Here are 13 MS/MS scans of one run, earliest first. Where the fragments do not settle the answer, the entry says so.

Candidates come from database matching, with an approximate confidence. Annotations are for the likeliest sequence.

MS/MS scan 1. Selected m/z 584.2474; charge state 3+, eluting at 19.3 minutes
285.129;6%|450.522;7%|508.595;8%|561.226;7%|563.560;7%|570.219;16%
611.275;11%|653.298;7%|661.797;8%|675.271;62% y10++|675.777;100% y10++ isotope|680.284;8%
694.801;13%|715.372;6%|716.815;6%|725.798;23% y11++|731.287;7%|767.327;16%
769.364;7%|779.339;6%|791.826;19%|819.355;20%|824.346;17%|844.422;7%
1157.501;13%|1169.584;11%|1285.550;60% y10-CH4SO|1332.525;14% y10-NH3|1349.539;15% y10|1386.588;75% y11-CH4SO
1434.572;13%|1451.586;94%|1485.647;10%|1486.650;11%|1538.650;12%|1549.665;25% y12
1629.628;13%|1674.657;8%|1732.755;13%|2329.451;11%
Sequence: NSVTPDMM[+31.9898]EEM[+15.9949]YKK
Match confidence: very low
Close rivals: NSVTPDM[+15.9949]MEEM[+31.9898]YKK - very low; NSVTPDM[+15.9949]M[+31.9898]EEMYKK - very low
Neutral mass: 1749.720 Da

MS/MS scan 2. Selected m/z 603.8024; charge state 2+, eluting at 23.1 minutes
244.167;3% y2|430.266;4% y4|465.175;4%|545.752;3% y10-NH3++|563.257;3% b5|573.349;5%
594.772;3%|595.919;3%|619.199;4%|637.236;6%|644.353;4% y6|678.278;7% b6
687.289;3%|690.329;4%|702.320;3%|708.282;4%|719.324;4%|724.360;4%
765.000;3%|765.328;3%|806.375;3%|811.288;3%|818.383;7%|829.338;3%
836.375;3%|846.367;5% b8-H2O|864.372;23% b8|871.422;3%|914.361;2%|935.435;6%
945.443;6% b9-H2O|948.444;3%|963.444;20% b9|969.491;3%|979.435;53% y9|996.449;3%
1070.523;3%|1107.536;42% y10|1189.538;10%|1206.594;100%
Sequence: VKGDM[+31.9898]DVSVPK
Match confidence: fairly high
Monoisotopic mass: 1205.5962 Da; Share of listed intensity explained: 46%; Bonds covered: 7 of 10; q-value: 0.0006; Neutral mass: 1205.590 Da

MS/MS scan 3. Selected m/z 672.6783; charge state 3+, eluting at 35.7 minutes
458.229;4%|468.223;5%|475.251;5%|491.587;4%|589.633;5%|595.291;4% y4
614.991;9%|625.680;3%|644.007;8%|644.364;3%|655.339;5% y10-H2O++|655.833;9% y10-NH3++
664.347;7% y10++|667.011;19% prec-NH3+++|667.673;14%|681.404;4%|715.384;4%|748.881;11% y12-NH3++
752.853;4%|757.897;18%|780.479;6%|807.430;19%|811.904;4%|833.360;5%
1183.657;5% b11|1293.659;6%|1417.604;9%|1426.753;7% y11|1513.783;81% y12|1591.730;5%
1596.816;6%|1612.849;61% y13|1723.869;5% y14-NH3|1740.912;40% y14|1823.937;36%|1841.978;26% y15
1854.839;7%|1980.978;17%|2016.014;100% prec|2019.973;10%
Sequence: SSTQVSVRPLQHTQYER
Match confidence: high
Monoisotopic mass: 2015.0185 Da; Share of listed intensity explained: 63%; Bonds covered: 8 of 16; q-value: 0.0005; Neutral mass: 2015.013 Da; Termini: one end was not made by the enzyme

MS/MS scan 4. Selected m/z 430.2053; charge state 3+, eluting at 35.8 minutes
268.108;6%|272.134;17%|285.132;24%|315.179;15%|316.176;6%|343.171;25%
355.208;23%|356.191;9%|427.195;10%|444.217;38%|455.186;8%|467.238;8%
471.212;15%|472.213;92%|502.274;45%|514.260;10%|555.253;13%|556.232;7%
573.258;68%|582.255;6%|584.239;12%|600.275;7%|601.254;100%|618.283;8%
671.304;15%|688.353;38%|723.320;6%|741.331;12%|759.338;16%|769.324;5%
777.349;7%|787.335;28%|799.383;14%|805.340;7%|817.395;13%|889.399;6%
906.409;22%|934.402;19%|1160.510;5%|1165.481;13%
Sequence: none found
Neutral mass: 1287.594 Da

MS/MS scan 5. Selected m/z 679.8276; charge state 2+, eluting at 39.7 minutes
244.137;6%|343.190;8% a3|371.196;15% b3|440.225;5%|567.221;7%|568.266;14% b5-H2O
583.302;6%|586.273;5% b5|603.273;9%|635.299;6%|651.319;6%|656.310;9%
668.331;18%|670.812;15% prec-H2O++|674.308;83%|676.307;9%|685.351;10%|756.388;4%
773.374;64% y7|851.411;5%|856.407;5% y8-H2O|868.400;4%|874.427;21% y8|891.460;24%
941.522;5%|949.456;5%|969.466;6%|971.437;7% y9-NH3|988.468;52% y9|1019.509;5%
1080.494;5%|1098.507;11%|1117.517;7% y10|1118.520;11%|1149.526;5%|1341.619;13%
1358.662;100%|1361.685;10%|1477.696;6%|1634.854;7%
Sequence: QLENTISEMS[-18.0106]PK
Match confidence: very low
Close rivals: QLENTIS[-18.0106]EMSPK - very low; QLENTISE[-18.0106]MSPK - very low
Neutral mass: 1357.641 Da

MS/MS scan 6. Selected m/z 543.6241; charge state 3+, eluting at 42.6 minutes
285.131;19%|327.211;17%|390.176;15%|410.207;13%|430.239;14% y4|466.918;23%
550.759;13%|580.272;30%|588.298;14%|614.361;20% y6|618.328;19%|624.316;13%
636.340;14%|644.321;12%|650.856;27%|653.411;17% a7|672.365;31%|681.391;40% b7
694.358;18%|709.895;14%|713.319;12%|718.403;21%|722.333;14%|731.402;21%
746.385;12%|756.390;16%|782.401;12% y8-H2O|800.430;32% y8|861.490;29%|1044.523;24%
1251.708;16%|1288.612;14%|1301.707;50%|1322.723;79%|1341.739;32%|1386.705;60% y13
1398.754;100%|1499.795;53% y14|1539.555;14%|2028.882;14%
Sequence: GALSRPVM[+15.9949]EGALGTPR as its M+1 isotope
Match confidence: medium
Neutral mass: 1627.850 Da (M+1 peak)

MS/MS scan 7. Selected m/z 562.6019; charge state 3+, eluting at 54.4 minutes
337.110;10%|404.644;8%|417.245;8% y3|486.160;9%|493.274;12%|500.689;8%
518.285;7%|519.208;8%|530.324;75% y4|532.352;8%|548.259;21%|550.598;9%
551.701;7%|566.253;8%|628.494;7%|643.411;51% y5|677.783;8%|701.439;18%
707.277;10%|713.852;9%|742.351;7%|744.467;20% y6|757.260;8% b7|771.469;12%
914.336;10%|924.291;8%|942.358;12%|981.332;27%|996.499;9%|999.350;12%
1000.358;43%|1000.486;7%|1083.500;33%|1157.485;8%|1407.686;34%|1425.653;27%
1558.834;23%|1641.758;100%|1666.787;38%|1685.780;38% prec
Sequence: SEADSDKNATILELR with an aluminium ion in place of three protons (+23.958 Da) (unlocalised)
Match confidence: low
Neutral mass: 1684.784 Da

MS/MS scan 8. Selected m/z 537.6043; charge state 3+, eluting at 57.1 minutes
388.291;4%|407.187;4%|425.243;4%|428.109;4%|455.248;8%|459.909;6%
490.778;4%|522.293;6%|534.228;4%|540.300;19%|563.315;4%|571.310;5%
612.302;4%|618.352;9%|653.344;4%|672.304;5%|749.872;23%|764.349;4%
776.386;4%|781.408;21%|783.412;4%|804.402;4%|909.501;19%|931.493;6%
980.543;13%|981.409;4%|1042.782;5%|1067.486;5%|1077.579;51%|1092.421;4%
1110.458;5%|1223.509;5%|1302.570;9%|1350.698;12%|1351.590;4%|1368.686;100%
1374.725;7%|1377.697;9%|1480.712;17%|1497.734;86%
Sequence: no confident match
Neutral mass: 1609.791 Da

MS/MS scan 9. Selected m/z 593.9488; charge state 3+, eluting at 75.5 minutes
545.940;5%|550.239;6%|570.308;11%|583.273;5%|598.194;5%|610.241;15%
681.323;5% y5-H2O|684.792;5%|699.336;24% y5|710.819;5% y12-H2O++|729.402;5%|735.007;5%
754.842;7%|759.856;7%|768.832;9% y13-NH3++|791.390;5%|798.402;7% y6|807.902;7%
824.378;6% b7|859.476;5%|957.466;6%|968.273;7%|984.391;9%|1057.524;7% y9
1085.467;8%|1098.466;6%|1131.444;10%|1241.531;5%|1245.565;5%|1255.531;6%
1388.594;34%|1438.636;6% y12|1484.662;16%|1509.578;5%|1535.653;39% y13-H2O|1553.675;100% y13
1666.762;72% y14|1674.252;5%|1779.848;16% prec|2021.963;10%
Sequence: LLDEDHTGTVEFKEF
Match confidence: high
Monoisotopic mass: 1778.8363 Da; Share of listed intensity explained: 57%; Bonds covered: 7 of 14; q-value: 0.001; Neutral mass: 1778.825 Da; Termini: one end was not made by the enzyme

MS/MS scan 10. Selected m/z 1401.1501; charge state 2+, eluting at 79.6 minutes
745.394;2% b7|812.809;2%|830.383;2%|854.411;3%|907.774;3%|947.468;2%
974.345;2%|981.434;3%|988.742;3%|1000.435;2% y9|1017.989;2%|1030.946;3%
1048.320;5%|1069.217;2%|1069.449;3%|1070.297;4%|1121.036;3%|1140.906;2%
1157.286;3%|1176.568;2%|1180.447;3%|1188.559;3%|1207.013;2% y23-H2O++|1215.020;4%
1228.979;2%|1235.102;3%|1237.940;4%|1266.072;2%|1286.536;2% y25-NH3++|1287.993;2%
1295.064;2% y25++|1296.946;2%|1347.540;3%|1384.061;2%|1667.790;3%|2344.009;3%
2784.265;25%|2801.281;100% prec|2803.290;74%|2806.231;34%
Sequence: VLSAM[+15.9949]INSNDDNGVLAGNW[+15.9949]SGTYTGGR
Match confidence: very low
Neutral mass: 2800.286 Da

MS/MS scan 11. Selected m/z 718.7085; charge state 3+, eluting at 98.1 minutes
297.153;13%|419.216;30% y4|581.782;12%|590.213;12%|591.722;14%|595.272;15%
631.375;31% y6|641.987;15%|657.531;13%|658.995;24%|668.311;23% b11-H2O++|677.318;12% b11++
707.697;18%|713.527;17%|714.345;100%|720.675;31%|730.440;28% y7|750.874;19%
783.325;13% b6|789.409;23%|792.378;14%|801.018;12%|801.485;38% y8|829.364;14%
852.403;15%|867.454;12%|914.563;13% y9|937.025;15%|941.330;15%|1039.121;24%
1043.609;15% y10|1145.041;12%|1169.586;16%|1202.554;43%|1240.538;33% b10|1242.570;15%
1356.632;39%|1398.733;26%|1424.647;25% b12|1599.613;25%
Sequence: YVNKDM[+31.9898]SIQELAVLVSGQK
Match confidence: very low
Neutral mass: 2153.104 Da

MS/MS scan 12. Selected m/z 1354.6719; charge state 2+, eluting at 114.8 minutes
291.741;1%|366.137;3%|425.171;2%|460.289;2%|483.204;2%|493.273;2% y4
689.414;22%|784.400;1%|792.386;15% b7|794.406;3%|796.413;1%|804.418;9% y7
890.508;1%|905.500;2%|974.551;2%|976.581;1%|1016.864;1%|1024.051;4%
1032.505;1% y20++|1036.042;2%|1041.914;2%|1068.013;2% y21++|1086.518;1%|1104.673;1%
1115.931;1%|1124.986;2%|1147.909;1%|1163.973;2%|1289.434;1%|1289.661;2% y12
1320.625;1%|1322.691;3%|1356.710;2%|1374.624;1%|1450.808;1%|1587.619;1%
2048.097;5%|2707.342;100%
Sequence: VIDVFAM[+15.9949]PQ[+0.9840]SGTGVSVEAVDPVFQAK
Match confidence: low
Close rivals: VIDVFAM[+15.9949]PQSGTGVSVEAVDPVFQAK as its M+1 isotope - very low
Neutral mass: 2707.329 Da

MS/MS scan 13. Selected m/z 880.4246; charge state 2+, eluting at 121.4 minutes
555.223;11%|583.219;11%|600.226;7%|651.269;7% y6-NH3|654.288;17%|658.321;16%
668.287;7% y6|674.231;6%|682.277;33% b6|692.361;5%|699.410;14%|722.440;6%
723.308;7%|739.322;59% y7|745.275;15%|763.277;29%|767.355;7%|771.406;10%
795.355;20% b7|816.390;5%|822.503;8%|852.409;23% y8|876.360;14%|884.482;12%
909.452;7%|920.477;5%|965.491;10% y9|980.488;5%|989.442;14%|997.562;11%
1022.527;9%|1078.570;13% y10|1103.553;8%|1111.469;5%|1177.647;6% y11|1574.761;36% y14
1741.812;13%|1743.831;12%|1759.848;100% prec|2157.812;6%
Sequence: GQPFEVLIIASDDGFK with an aluminium ion in place of three protons (+23.958 Da); the site is not settled
Match confidence: low
Neutral mass: 1758.835 Da

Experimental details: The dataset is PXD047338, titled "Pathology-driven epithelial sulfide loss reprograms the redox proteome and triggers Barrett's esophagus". The material is from Homo sapiens. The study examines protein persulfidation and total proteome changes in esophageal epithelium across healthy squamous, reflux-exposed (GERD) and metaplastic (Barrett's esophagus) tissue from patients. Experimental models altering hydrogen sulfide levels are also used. The sample: material: esophageal biopsy. Protein digestion was performed with trypsin. These spectra were measured on timsTOF Pro 2.